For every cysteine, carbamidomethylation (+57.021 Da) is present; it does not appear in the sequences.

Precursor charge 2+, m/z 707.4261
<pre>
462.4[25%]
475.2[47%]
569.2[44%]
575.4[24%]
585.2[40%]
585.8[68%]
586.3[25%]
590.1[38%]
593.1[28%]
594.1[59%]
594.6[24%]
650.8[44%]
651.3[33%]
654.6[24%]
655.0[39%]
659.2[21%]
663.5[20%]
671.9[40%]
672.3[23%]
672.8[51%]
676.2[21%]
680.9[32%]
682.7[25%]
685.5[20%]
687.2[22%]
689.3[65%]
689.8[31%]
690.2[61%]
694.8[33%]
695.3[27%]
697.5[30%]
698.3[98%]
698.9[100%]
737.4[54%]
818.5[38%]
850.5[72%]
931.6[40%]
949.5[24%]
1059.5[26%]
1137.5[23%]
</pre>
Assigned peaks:
ion	m/z
y4	462.4
y5 +L	575.4
y7 +DK	818.5
y8 +L	931.6
y9 +Q	1059.5
y10^2 +Q	594.6
y11^2 +L	650.8
y6-18	685.5
precursor-18^2	698.3
Proposed sequence: ILQQLDKLVSTR, 98%
Elemental formula: C62H112N18O19 | Calculated monoisotopic mass: 1412.8351 Da | Precursor mass error: +1.8 ppm | Bonds covered: 7 of 11

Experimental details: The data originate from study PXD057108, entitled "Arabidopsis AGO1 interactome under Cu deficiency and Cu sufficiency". Source species: Arabidopsis thaliana. Sample details: strain: Col-0; material: seedlings; time: 12 days growth; extract: Strep-Tactin affinity purification of TST-AGO1 complexes. Proteolysis was carried out with trypsin. Spectra from Orbitrap Fusion, fragmentation method CID. Fragment m/z values are accurate only to about 0.5.